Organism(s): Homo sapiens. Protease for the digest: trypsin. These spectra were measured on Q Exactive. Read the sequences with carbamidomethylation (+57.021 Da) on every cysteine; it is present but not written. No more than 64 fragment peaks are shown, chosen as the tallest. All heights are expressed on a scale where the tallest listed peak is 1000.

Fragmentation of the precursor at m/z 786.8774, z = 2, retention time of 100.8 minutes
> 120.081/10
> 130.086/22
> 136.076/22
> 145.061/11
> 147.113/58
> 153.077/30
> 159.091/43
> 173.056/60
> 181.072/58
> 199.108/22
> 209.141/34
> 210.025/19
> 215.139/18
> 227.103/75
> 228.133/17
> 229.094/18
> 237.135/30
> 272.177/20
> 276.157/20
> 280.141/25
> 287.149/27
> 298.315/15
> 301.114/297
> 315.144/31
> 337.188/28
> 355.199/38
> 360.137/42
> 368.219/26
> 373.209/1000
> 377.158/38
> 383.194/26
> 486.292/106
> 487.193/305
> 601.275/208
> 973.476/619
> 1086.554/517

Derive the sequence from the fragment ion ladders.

The precursor sits at m/z 786.8774 with charge 2+, so the neutral mass is 1571.740 Da.

Beginning at water plus a proton (19.018), read the y ions from the C-terminus:
y1 147.113: +128.095 = K
y2 276.157: +129.044 = E
y3 373.209: +97.052 = P
y4 486.292: +113.083 = L/I
y? 973.476: +487.184 = a gap, not read here
y? 1086.554: +113.078 = L/I
Interval from the last y ion to the full peptide (MH+): 486.19 = a gap, not read here

Reading from the N-terminal end, the b series starts at a proton (1.007):
b? 173.056: +172.049 = a gap that could be D + G
b? 301.114: +128.058 = Q
b? 487.193: +186.079 = W

These steps get as far as [gap 172.049]QWL[gap 487.184]LPEK, leaving the gaps open. Leu and Ile weigh the same, so both are written L.

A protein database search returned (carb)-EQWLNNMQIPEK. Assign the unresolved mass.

(carb)-E weighs 172.048, for the gap of 172.049.
NNMQ weighs 487.185, for the gap of 487.184.
Whole peptide: calculated 1571.740 Da, measured 1571.740.

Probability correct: 90%
Explained peaks:
373.209,y3
973.476,y8
1086.554,y9
487.193,b3
301.114,b2
486.292,y4
227.103,PE internal
173.056,b1
147.113,y1
159.091,imm W
360.137,NNM internal
355.199,y3-H2O
315.144,QW internal
287.149,QW-CO internal
199.108,PE-CO internal
130.086,y1-NH3
276.157,y2
229.094,NN internal
228.133,LN internal
145.061,a1